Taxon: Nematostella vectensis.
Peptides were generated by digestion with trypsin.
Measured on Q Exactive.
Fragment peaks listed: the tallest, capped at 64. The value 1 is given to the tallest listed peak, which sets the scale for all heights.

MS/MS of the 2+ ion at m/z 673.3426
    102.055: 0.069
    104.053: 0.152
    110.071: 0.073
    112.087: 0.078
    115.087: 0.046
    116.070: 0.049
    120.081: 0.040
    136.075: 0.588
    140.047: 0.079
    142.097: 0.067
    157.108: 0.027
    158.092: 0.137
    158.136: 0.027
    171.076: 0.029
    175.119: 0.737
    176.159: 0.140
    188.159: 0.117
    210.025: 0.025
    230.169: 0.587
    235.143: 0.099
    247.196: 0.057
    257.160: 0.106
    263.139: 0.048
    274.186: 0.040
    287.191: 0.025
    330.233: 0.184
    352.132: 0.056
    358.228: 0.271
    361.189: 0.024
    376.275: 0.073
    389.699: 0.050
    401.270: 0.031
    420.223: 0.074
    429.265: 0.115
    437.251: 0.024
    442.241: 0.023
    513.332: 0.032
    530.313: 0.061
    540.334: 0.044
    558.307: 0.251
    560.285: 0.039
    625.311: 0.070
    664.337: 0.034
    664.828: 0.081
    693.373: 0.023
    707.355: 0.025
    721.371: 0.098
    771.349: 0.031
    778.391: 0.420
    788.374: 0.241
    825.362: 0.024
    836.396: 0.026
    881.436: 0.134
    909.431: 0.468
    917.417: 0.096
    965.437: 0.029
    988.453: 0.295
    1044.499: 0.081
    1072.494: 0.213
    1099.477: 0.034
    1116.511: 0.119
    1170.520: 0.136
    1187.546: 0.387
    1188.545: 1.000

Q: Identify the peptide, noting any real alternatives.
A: [TMT6plex]-QAEYGMYVR, confident, 99%

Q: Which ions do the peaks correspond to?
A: 102.055 E immonium | 104.053 M immonium | 112.087 R-NH3 immonium | 136.075 Y immonium | 157.108 y1-H2O | 158.092 y1-NH3 | 175.119 y1 | 230.169 cleaved tag | 235.143 int(YV-CO) | 257.160 y2-NH3 | 263.139 int(YV) | 274.186 y2 | 330.233 a1 | 352.132 int(YGM) | 358.228 b1 | 401.270 a2 | 420.223 y3-NH3 | 429.265 b2 | 437.251 y3 | 530.313 a3 | 558.307 b3 | 625.311 y5 | 664.337 prec-H2O++ | 664.828 prec-NH3++ | 693.373 a4 | 721.371 b4 | 771.349 y6-NH3 | 778.391 b5 | 788.374 y6 | 881.436 a6 | 909.431 b6 | 917.417 y7 | 988.453 y8 | 1044.499 a7 | 1072.494 b7

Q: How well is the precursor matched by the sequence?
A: With a calculated m/z of 673.3422, the error comes to +0.5 ppm.

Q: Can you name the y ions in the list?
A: y1, y2, y3, y5, y6, y7 and y8.